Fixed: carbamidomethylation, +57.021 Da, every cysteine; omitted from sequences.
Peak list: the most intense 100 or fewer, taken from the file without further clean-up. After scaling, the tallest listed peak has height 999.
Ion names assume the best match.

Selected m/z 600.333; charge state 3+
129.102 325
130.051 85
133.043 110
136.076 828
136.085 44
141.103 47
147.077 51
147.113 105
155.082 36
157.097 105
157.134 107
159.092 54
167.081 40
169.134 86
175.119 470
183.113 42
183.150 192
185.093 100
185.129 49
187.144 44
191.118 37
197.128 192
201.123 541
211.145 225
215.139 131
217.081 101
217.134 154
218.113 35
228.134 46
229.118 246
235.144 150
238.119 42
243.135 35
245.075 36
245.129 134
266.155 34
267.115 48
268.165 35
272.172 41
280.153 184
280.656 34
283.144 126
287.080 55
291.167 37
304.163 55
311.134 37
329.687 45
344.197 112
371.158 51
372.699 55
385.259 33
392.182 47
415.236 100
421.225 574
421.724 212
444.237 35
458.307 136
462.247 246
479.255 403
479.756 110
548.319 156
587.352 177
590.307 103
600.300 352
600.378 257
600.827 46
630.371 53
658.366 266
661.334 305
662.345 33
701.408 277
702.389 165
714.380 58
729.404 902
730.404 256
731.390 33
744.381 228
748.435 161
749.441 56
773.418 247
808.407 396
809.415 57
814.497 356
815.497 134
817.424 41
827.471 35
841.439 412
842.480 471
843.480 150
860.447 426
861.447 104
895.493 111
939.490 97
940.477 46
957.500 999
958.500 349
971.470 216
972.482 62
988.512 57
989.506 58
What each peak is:
175.119 → y1
458.307 → y4
587.352 → y5
773.418 → y7
860.447 → y8
957.500 → y9
479.255 → y9 2+
462.247 → b4
280.153 → b5 2+
658.366 → b6
329.687 → b6 2+
729.404 → b7
842.480 → b8
939.490 → y9-H2O
940.477 → y9-NH3
444.237 → b4-H2O
630.371 → a6
701.408 → a7
814.497 → a8
268.165 → internal PVA
371.158 → internal PSAD
280.656 → b5 2+ isotope
479.756 → y9 2+ isotope
730.404 → b7 isotope
815.497 → a8 isotope
843.480 → b8 isotope
861.447 → y8 isotope
958.500 → y9 isotope
Best hit: RGFTPVALPSADEALVR
P(correct): 99%
Mods: none; Formula: C80H131N23O24; Calculated monoisotopic mass: 1797.9737 Da; Share of listed intensity explained: 43%; Bond coverage: 10 of 16; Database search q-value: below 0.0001; Protein's organism: Myxococcus xanthus; Measured neutral mass: 1797.977 Da; Residues whose order the peaks leave open: R1-T4, A11-D12, A14-V16

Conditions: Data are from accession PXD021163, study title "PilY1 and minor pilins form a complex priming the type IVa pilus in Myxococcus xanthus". The biological material was derived from Myxococcus xanthus DK 1622. Sample details: strain: DK1622 derivative. Enzyme used for proteolysis: trypsin. Instrument | Q Exactive.